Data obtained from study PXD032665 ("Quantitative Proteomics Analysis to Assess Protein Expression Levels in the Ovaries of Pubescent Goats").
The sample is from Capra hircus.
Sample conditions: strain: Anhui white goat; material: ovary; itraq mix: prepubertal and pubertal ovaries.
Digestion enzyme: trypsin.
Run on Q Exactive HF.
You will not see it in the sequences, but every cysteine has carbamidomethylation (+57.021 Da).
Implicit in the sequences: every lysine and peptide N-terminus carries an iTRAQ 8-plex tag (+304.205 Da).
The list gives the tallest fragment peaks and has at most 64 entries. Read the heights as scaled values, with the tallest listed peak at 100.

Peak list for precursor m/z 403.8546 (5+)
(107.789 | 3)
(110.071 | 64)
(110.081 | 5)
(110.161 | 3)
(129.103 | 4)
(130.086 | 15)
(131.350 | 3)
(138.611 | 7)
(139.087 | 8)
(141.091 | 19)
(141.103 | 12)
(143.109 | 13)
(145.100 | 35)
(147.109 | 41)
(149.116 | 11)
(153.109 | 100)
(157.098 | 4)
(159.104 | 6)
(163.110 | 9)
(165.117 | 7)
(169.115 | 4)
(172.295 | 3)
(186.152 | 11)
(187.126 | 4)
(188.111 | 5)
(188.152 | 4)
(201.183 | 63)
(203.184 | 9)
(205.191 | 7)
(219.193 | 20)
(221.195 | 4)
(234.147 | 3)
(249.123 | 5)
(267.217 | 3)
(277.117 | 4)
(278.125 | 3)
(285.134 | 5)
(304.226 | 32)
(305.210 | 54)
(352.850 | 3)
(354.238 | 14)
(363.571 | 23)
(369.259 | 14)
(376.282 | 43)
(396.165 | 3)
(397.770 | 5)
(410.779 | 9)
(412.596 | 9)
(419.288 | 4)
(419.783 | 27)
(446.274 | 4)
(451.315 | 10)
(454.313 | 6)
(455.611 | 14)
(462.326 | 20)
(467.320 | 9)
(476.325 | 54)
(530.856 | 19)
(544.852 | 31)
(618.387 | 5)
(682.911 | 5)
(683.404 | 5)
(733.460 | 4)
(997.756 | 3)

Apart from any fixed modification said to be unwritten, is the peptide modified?
No, none to report.

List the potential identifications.
KTLHFEISK, 95%

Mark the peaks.
- 451.315: y1
- 369.259: b1^2+
- 419.783: b2^2+
- 476.325: b3^2+
- 544.852: b4^2+
- 363.571: b4^3+
- 618.387: b5^2+
- 412.596: b5^3+
- 682.911: b6^2+
- 455.611: b6^3+
- 410.779: b2-H2O^2+
- 467.320: b3-H2O^2+
- 110.071: immonium H
- 305.210: tag ion

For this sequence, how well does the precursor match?
The theoretical m/z is 403.8541, which gives an error of +1.1 ppm.